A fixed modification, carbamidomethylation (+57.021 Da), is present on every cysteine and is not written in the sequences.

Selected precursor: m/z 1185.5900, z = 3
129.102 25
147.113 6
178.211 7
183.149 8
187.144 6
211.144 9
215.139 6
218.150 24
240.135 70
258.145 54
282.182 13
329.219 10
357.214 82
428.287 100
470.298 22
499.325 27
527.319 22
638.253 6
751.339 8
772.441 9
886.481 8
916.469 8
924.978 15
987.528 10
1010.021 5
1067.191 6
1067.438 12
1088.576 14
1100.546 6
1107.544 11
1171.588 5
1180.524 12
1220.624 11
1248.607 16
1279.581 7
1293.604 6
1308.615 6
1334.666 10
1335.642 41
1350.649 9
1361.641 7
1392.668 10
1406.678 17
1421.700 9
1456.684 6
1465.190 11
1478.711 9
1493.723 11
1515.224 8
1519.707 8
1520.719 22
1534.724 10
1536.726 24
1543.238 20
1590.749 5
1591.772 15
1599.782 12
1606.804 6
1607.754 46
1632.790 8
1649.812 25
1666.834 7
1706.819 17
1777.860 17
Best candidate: [Acetyl]-TIVLGVN[Deamidated]DHDINSDLKAVSNASCTTNCLAPLAK, probability 98%
PTMs: acetylation on the N-terminus and deamidation on N7
Chemical formula: C149H248N42O54S2
Explained intensity: 78%
Order taken from the database: T1-V3, L4-G5, V6-D8, H9-D10, K16-A17, C27-L28, P30-L31
Annotation: {"147.113": "y1", "218.150": "y2", "428.287": "y4", "499.325": "y5", "772.441": "y7", "886.481": "y8", "987.528": "y9", "1088.576": "y10", "1248.607": "y11", "1335.642": "y12", "1406.678": "y13", "1520.719": "y14", "1607.754": "y15", "1706.819": "y16", "1010.021": "y19²⁺", "1350.649": "y25²⁺", "1515.224": "y28²⁺", "1067.191": "y30³⁺", "1107.544": "b10", "1220.624": "b11", "1334.666": "b12", "1421.700": "b13", "1536.726": "b14", "1649.812": "b15", "924.978": "b17²⁺", "129.102": "y1-H2O", "1590.749": "y15-NH3", "1456.684": "y27-H2O²⁺", "1534.724": "y29-H2O²⁺", "1591.772": "y30-NH3²⁺", "1519.707": "b14-NH3", "1632.790": "b15-NH3", "916.469": "b17-NH3²⁺", "1777.860": "precursor²⁺", "183.149": "internal PL-CO", "211.144": "internal PL", "240.135": "internal AVS-H2O", "258.145": "internal AVS", "282.182": "internal LAP", "357.214": "internal DLK"}

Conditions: Material from Borreliella burgdorferi was analysed. Sample conditions: run type: fraction series; strain: B31-5A4; extract: total proteome, high pH reversed-phase fractionation; fraction: fraction 7.